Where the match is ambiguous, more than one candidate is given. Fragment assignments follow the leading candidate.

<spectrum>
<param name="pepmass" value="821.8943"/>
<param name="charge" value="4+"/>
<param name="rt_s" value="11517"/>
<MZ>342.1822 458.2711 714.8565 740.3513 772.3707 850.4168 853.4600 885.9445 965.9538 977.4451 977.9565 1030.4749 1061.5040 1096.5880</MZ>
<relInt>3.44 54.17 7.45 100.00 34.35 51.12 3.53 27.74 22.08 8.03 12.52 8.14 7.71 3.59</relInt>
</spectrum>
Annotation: y4 (458.2711), y13^2 (714.8565), y14^2 +D (772.3707), y16^2 +GV (850.4168), y17^2 +A (885.9445), y18^2 +C(cam) (965.9538), y19^2 +E (1030.4749), b3 +MPI (342.1822), b8 (853.4600), b11 +ATA (1096.5880)
Match: MPIPGPLFATAEEC(cam)AGVDQVAGSQERDPSVR
Chance of being right: 0.90
PTMs: carbamidomethylation on C14 | Elemental formula: C139H222N40O48S2 | Calculated monoisotopic mass: 3283.5602 Da | Error: -3.7 ppm | Matched intensity: 63% | Bond coverage: 10 of 30 | Source protein: Agmatine deiminase (aguA, Q88R68) | Protein's organism: Pseudomonas putida | Stretches of unproven order: M1-I3, P4-F8, A9-A11, G16-V17, Q19-D27, P28-R31

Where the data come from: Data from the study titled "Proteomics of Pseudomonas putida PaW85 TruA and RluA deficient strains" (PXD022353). Sample organism: Pseudomonas putida KT2440. Experimental condition: strain: PaW85 (KT2440 isogenic); material: whole cells; genotype: wild type; medium: M9 glucose + casamino acids; time: mid-log phase. Enzyme: trypsin. Instrument | LTQ Orbitrap XL.